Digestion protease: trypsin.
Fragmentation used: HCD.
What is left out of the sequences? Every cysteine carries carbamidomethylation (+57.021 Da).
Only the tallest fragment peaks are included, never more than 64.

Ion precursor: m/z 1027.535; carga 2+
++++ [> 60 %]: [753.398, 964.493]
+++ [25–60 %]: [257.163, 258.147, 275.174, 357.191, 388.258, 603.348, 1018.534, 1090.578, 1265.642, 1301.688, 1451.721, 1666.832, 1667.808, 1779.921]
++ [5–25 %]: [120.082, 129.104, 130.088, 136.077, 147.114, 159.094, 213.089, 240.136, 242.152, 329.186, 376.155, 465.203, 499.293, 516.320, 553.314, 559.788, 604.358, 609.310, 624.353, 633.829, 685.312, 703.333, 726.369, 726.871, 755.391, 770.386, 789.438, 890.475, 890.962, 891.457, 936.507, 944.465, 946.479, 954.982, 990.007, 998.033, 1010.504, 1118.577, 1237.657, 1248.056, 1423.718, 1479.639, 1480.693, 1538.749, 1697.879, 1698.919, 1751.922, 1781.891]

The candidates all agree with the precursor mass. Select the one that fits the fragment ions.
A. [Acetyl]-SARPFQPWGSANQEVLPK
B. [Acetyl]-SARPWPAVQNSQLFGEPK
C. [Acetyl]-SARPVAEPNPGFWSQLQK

C - [Acetyl]-SARPVAEPNPGFWSQLQK. A count of matched b and y ions gives 3 for A, 3 for B and 21 for C.

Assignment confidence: almost certain
Matched peaks: imm F 120.08, y1-H2O 129.10, y1-NH3 130.09, y1 147.11, imm W 159.09, int. QL 242.15, y2-H2O 257.16, y2-NH3 258.15, y2 275.17, int. SQL 329.19, b3 357.19, y3 388.26, y4-NH3 499.29, y4 516.32, b5 553.31, b11++ 559.79, y5 603.35, b6 624.35, b13++ 726.37, b7 753.40, y6 789.44, y7 936.51, b9-H2O 946.48, b9 964.49, precursor-H2O++ 1018.53, y9 1090.58, b11 1118.58, b12 1265.64, y11 1301.69, a13 1423.72, b13 1451.72, b14 1538.75, b15 1666.83, y15 1697.88, b16 1779.92